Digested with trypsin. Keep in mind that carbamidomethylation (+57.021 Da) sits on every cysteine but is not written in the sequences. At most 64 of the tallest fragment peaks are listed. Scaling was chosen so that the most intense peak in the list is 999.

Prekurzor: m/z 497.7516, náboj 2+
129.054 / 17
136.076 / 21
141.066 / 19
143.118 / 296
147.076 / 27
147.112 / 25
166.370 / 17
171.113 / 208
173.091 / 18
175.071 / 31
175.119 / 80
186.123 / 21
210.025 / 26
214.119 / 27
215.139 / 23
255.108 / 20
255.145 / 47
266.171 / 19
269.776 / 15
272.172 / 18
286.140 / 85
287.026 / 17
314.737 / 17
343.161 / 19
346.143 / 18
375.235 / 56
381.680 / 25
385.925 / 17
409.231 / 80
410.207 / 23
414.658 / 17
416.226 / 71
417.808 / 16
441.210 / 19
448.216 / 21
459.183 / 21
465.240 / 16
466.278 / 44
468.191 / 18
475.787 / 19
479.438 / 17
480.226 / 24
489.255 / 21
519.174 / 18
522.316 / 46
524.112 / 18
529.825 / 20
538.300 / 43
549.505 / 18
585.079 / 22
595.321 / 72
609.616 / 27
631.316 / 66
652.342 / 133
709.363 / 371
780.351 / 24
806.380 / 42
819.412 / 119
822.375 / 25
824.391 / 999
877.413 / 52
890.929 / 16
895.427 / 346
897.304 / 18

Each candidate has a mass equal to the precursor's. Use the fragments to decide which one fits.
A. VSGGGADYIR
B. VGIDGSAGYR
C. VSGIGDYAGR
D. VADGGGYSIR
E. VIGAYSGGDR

The answer is D. The b and y ion matches total 3 for A, 3 for B, 3 for C, 12 for D and 3 for E.

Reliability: 99%
Fragment annotation:
- y1, 175.119
- y3, 375.235
- y4, 538.300
- y5, 595.321
- y6, 652.342
- y7, 709.363
- y8, 824.391
- y9, 895.427
- y9^2+, 448.216
- b2, 171.113
- b3, 286.140
- b4, 343.161
- y8-18, 806.380
- y9-18, 877.413
- a2, 143.118
- immonium Y, 136.076